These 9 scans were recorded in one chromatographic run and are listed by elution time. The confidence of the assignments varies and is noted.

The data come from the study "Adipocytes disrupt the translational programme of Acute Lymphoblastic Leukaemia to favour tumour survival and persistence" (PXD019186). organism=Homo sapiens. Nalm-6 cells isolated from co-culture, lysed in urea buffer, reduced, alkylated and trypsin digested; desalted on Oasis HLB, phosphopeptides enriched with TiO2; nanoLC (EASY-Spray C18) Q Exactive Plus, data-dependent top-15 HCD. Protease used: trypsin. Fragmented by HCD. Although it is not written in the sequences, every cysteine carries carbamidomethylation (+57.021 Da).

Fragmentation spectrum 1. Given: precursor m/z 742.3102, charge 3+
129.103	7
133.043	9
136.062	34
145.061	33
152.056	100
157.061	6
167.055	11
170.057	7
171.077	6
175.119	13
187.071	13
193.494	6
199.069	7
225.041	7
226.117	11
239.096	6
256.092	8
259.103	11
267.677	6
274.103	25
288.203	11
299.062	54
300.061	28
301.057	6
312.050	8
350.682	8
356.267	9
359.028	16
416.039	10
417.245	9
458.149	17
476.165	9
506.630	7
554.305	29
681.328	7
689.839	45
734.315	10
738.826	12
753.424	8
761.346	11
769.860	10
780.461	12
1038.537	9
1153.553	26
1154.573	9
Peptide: SGESDICPQDSS[Phospho]TNIHELR (prob. 40%); SGESDICPQDS[Phospho]STNIHELR (prob. 30%); SGESDICPQDSST[Phospho]NIHELR (prob. 25%)
Protein's organism: Homo sapiens
Annotated peaks (top candidate): y1 at 175.119 | y2 at 288.203 | y3 at 417.245 | y4 at 554.305 | y12 2+ at 738.826 | b2 at 145.061 | b3 at 274.103 | b5 at 476.165 | y9-H3PO4 at 1038.537 | y10-H3PO4 at 1153.553 | y12-H3PO4 2+ at 689.839 | y13-H3PO4 2+ at 769.860 | b3-H2O at 256.092 | b5-H2O at 458.149 | C(cam) immonium at 133.043

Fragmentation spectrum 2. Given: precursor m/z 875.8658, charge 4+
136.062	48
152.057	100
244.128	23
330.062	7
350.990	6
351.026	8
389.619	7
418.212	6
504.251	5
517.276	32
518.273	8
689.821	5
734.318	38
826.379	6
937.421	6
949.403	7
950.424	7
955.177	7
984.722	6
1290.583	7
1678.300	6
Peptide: LQGTSSHSADT[Phospho]PEASLDSGEGPSGMASQGCPSASR picked at isotope +1 (prob. 15%); LQGTSSHS[Phospho]ADTPEASLDSGEGPSGMASQGCPSASR picked at isotope +1 (prob. 10%); LQGTS[Phospho]SHSADTPEASLDSGEGPSGMASQGCPSASR picked at isotope +1 (prob. 10%); LQGTSS[Phospho]HSADTPEASLDSGEGPSGMASQGCPSASR picked at isotope +1 (prob. 10%)
Annotated peaks (top candidate): y5 at 517.276 | y7 at 734.318 | y9 at 949.403

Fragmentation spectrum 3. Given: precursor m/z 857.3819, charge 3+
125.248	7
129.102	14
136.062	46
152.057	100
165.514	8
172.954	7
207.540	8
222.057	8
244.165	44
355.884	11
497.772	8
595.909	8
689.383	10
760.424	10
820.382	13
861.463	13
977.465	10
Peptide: S[Phospho]FSKEELM[Oxidation]SSDLEETAGSTSIPK picked at isotope +1 (prob. 20%); SFS[Phospho]KEELM[Oxidation]SSDLEETAGSTSIPK picked at isotope +1 (prob. 15%); SFSKEELM[Oxidation]SS[Phospho]DLEETAGSTSIPK picked at isotope +1 (prob. 10%); SFSKEELM[Oxidation]S[Phospho]SDLEETAGSTSIPK picked at isotope +1 (prob. 10%)
Annotated peaks (top candidate): y2 at 244.165 | y7 at 689.383 | y8 at 760.424 | y9 at 861.463 | y1-H2O at 129.102

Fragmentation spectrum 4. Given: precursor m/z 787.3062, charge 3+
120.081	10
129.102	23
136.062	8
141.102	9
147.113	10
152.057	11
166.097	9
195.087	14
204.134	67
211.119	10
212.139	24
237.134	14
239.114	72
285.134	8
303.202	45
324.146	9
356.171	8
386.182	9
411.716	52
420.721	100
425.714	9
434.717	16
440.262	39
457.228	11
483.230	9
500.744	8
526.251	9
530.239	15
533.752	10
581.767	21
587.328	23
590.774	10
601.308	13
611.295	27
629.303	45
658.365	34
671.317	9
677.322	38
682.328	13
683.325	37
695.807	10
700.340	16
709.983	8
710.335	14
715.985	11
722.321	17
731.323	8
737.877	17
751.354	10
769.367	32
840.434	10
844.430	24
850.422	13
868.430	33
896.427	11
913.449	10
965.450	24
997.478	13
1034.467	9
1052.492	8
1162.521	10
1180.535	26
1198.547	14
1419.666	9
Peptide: HTFSGVAS[Phospho]VES[Phospho]SS[Phospho]GEAFHVGK (prob. 75%); HTFSGVAS[Phospho]VESS[Phospho]S[Phospho]GEAFHVGK (prob. 15%)
Protein's organism: Bos taurus
Annotated peaks (top candidate): y1 at 147.113 | y2 at 204.134 | y3 at 303.202 | y4 at 440.262 | y5 at 587.328 | y6 at 658.365 | y8 at 844.430 | b2 at 239.114 | b3 at 386.182 | b5 at 530.239 | b6 at 629.303 | b7 at 700.340 | y1-H2O at 129.102 | y9-H3PO4 at 913.449 | y9-H3PO4 2+ at 457.228 | y10-H3PO4 2+ at 500.744 | b6-H2O at 611.295 | b7-H2O at 682.328 | b8-H3PO4 at 769.367 | b9-H3PO4 at 868.430 | b9-H3PO4 2+ at 434.717 | b10-H3PO4 at 997.478 | a2 at 211.119 | a6 at 601.308 | int(HV) at 237.134 | int(FH) at 285.134 | int(AFH) at 356.171 | F immonium at 120.081

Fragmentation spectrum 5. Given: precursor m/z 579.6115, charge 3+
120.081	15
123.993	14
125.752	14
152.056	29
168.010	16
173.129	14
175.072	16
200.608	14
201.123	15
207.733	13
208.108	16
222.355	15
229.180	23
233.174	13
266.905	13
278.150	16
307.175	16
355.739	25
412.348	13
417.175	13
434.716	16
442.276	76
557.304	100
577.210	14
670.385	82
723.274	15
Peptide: SSNQSISS[Phospho]PVLDAVPR (prob. 55%); SSNQSIS[Phospho]SPVLDAVPR (prob. 20%); SSNQS[Phospho]ISSPVLDAVPR (prob. 10%)
Protein's organism: Homo sapiens
Annotated peaks (top candidate): y4 at 442.276 | y5 at 557.304 | y6 at 670.385 | b2 at 175.072 | b4 at 417.175 | int(SI-CO) at 173.129 | int(SI) at 201.123

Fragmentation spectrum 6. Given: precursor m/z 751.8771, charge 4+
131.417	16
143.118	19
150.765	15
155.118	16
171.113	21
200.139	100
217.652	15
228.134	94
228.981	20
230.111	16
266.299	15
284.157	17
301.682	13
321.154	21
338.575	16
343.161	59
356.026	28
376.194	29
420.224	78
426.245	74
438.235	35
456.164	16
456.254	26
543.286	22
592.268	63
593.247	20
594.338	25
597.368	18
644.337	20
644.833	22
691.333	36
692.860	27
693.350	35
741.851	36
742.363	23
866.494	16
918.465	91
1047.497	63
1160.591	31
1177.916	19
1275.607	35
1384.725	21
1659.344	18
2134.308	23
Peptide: AVTTVTQSTPVPGPSVPPPEELQVS[Phospho]PGPR (prob. 35%)
Annotated peaks: y4 at 426.245 | y5 at 593.247 | y13 2+ at 741.851 | b2 at 171.113 | y6-H3PO4 at 594.338 | y12-H3PO4 2+ at 644.337 | y13-H3PO4 at 1384.725 | y13-H3PO4 2+ at 692.860 | a2 at 143.118 | y12-H3PO4 2+ iso1 at 644.833

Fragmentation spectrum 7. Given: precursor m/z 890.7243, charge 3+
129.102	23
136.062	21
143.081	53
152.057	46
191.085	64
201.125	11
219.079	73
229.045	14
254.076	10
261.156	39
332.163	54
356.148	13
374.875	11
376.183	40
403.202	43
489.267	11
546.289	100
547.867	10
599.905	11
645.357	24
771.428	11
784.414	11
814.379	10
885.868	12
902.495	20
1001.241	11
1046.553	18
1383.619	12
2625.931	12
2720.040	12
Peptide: SMLAIS[Phospho]GHLDSDDDSGSGSLVGIDNK (prob. 40%); SMLAISGHLDS[Phospho]DDDSGSGSLVGIDNK (prob. 30%); SMLAISGHLDSDDDS[Phospho]GSGSLVGIDNK (prob. 20%)
Protein's organism: Homo sapiens
Annotated peaks (top candidate): y2 at 261.156 | y3 at 376.183 | y4 at 489.267 | y5 at 546.289 | y6 at 645.357 | y9 at 902.495 | y11 at 1046.553 | b2 at 219.079 | b3 at 332.163 | b4 at 403.202 | y1-H2O at 129.102 | a2 at 191.085 | int(SL) at 201.125

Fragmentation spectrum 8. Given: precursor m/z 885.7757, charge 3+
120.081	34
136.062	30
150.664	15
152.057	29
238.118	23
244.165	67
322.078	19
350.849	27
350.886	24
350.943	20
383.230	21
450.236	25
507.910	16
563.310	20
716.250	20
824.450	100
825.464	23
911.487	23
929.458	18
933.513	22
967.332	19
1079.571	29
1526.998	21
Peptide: ADTTTPTPTAILAPGS[Phospho]PASPPGSLEPK picked at isotope +1 (prob. 30%); ADTTT[Phospho]PTPTAILAPGSPASPPGSLEPK picked at isotope +1 (prob. 10%); ADTTTPT[Phospho]PTAILAPGSPASPPGSLEPK picked at isotope +1 (prob. 10%)
Annotated peaks (top candidate): y2 at 244.165 | y8 at 824.450 | y9 at 911.487 | y11 at 1079.571 | int(PGS[Phospho]) at 322.078 | int(PTAI) at 383.230 | int(PASPP) at 450.236

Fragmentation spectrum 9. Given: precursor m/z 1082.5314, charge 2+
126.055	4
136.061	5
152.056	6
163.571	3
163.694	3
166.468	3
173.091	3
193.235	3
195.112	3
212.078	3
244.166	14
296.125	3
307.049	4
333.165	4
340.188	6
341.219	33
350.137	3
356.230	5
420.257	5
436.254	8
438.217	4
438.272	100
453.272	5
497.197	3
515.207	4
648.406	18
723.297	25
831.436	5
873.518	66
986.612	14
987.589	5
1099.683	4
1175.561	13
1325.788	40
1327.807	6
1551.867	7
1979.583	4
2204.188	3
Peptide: ATGDTS[Phospho]PEPELLPGAPLPPPK (prob. 80%); ATGDT[Phospho]SPEPELLPGAPLPPPK (prob. 20%)
Protein's organism: Homo sapiens
Annotated peaks (top candidate): y2 at 244.166 | y3 at 341.219 | y4 at 438.272 | y6 at 648.406 | y9 at 873.518 | y10 at 986.612 | y11 at 1099.683 | y13 at 1325.788 | y15 at 1551.867 | b2 at 173.091 | y4-H2O at 420.257 | b6-H3PO4 at 515.207 | int(PP) at 195.112 | int(PEL) at 340.188 | int(PGAPL) at 436.254 | int(PELL) at 453.272